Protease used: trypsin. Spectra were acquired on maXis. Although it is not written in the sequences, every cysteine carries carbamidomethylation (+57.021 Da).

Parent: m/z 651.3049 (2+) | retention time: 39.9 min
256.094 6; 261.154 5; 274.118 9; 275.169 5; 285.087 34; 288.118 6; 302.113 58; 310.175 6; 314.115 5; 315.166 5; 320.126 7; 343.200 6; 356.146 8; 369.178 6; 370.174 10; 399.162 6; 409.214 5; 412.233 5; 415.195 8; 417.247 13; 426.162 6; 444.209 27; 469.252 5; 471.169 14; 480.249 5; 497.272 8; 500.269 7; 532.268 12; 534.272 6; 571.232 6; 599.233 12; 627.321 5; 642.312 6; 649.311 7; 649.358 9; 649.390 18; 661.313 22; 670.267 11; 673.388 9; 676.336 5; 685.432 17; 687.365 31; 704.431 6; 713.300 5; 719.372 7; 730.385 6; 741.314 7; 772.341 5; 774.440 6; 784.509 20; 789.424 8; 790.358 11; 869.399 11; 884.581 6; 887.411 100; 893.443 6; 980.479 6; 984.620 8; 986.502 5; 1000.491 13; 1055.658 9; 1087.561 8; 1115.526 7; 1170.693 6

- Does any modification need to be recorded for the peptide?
  No, none to report.

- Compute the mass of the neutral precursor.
  1300.595 Da, the result of (m/z minus 1.00728) times 2.

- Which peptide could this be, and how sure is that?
  WDLPEEDGAAAK [very strong, 99%]

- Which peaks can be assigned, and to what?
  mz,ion
274.118,a2
302.113,b2
343.200,y4-NH3
356.146,int PEE
415.195,b3
417.247,y5
444.209,y9^2
471.169,int PEED
532.268,y6
599.233,int PEEDGA
661.313,y7
772.341,y8-H2O
790.358,y8
869.399,y9-H2O
887.411,y9
1000.491,y10
1115.526,y11

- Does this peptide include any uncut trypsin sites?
  None present.

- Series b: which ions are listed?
  b2 and b3.

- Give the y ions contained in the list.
  y5, y6, y7, y8, y9, y10 and y11.